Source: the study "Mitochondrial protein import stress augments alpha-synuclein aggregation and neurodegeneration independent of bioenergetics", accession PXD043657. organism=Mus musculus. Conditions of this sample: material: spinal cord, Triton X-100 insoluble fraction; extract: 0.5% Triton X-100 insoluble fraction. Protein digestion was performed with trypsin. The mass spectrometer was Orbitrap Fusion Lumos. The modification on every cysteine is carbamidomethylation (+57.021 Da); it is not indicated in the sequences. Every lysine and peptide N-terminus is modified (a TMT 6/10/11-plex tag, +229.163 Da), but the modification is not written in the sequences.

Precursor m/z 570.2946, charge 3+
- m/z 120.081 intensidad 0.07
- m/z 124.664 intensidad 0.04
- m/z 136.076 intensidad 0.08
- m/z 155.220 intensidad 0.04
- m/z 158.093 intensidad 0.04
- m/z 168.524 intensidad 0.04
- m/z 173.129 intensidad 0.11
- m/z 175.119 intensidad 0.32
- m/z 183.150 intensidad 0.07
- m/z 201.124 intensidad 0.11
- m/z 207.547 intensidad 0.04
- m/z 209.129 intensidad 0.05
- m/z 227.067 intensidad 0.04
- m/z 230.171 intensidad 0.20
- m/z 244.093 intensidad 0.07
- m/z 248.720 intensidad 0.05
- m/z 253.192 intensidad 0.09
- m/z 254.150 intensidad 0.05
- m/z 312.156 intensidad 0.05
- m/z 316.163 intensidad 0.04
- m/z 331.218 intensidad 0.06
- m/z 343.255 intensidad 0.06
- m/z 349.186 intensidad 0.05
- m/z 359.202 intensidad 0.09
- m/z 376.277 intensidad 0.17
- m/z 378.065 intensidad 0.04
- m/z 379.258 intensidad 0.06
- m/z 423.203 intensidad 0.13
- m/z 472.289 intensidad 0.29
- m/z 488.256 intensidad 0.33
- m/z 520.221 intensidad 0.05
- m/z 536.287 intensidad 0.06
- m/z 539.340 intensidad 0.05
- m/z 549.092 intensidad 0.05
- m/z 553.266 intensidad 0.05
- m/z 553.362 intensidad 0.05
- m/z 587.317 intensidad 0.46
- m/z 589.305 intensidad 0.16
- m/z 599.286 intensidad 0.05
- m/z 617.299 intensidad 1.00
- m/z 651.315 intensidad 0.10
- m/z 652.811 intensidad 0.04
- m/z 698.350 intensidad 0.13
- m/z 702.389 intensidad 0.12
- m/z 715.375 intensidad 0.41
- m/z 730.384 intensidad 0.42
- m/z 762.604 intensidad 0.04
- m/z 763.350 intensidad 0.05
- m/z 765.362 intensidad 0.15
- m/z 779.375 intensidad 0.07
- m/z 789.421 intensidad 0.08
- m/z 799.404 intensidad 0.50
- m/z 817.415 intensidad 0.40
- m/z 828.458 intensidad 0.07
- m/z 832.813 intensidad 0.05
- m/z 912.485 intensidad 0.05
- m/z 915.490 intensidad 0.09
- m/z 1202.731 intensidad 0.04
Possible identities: {"EEELSLQDITM[Oxidation]R": "very strong, 99%"}
Modified residues: oxidation on M11; Chemical formula: C68[13C]4H122N17[15N]O27S; Precursor mass error: +4.0 ppm; Backbone bonds with an ion: 9 of 11; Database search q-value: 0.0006; Protein: Actin-binding protein WASF1 (Wasf1, Q8R5H6); Protein positions: 87-98
What each peak is: 175.119 [y1], 423.203 [y3], 536.287 [y4], 651.315 [y5], 779.375 [y6], 488.256 [b2], 617.299 [b3], 730.384 [b4], 817.415 [b5], 158.093 [y1-NH3], 359.202 [y3-CH4SO], 472.289 [y4-CH4SO], 587.317 [y5-CH4SO], 715.375 [y6-CH4SO], 828.458 [y7-CH4SO], 915.490 [y8-CH4SO], 599.286 [b3-H2O], 799.404 [b5-H2O], 912.485 [b6-H2O], 331.218 [a1], 589.305 [a3], 702.389 [a4], 789.421 [a5], 173.129 [LS-CO internal], 201.124 [LS internal], 244.093 [QD internal], 230.171 [tag ion]